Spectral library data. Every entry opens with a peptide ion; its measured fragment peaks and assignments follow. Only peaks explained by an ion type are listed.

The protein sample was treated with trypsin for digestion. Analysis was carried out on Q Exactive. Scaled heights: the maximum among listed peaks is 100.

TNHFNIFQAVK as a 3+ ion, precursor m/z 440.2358
101.070 = 4% [immonium Q], 110.072 = 27% [immonium H], 120.081 = 100% [immonium F]
129.103 = 31% [y1-H2O], 130.087 = 18% [y1-NH3], 147.113 = 29% [y1]
159.113 = 17% [y3 2+], 200.103 = 3% [int(QA)], 246.181 = 9% [y2]
252.109 = 9% [int(NH)], 276.134 = 18% [int(FQ)], 299.171 = 3% [int(QAV)]
317.218 = 8% [y3], 335.146 = 7% [b3-H2O], 336.133 = 6% [b3-NH3]
347.171 = 9% [int(FQA)], 353.158 = 23% [b3], 399.178 = 6% [int(NHF)]
427.266 = 8% [y4-H2O], 428.252 = 14% [y4-NH3], 445.277 = 7% [y4]
500.225 = 8% [b4], 512.263 = 2% [int(HFNI)], 592.349 = 15% [y5]
597.242 = 7% [b5-NH3], 614.268 = 19% [b5], 727.348 = 2% [b6]
Est. probability: 0.99

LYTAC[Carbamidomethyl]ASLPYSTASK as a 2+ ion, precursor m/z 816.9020
129.103 = 2% [y1-H2O], 133.043 = 7% [immonium C(cam)], 136.076 = 21% [immonium Y]
145.098 = 2% [int(TA-CO)], 147.113 = 2% [y1], 173.092 = 2% [int(TA)]
204.080 = 2% [int(AC[Carbamidomethyl]-CO)], 232.076 = 4% [int(AC[Carbamidomethyl])], 234.145 = 4% [y2]
247.108 = 2% [int(YT-H2O)], 249.160 = 27% [a2], 265.119 = 3% [int(YT)]
277.155 = 17% [b2], 301.097 = 4% [int(C[Carbamidomethyl]AS-H2O)], 305.184 = 4% [y3]
315.113 = 2% [int(TAC[Carbamidomethyl]-H2O)], 319.107 = 4% [int(C[Carbamidomethyl]AS)], 333.124 = 3% [int(TAC[Carbamidomethyl])]
348.157 = 3% [int(PYS)], 360.193 = 12% [b3-H2O], 378.203 = 10% [b3]
406.231 = 7% [y4], 431.230 = 3% [b4-H2O], 493.263 = 14% [y5]
520.241 = 3% [int(PYSTA)], 607.276 = 4% [int(PYSTAS)], 656.328 = 4% [y6]
735.368 = 9% [y7-H2O], 749.326 = 1% [b7-H2O], 753.380 = 100% [y7]
848.452 = 1% [y8-H2O], 866.464 = 18% [y8], 953.499 = 30% [y9]
1006.522 = 2% [y10-H2O], 1024.534 = 30% [y10], 1184.563 = 22% [y11]
1255.600 = 14% [y12], 1356.648 = 15% [y13]
Est. probability: 0.99